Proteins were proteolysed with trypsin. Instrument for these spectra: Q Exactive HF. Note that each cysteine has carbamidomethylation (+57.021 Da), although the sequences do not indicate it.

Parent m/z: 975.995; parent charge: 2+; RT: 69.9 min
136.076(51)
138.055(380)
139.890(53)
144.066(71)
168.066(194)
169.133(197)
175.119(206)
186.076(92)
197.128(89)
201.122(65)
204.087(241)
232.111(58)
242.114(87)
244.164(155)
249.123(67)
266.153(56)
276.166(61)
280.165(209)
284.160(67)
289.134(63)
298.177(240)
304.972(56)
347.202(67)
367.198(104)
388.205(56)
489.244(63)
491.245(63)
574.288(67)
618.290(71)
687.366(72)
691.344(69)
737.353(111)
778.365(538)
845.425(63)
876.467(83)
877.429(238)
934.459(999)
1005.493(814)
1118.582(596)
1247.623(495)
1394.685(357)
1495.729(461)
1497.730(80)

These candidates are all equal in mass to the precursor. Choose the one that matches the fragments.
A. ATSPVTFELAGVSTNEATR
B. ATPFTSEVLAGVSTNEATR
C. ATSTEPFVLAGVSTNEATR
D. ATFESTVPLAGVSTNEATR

ATSPVTFELAGVSTNEATR, candidate A. b and y ions matched in the spectrum: 12 for A, 9 for B, 9 for C and 9 for D.

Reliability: 0.99
Fragment annotation:
y9 934.459
y10 1005.493
y11 1118.582
y7 778.365
y12 1247.623
y14 1495.729
y13 1394.685
int. PVT 298.177
y8 877.429
int. PVT-H2O 280.165
y1 175.119
int. PV-CO 169.133
int. PV 197.128
b3-H2O 242.114
int. PVTFEL 687.366
y6 691.344
int. PVTFE 574.288
y3 347.202
int. SPV 284.160
int. TF 249.123
int. VT 201.122
int. TFEL 491.245
y2 276.166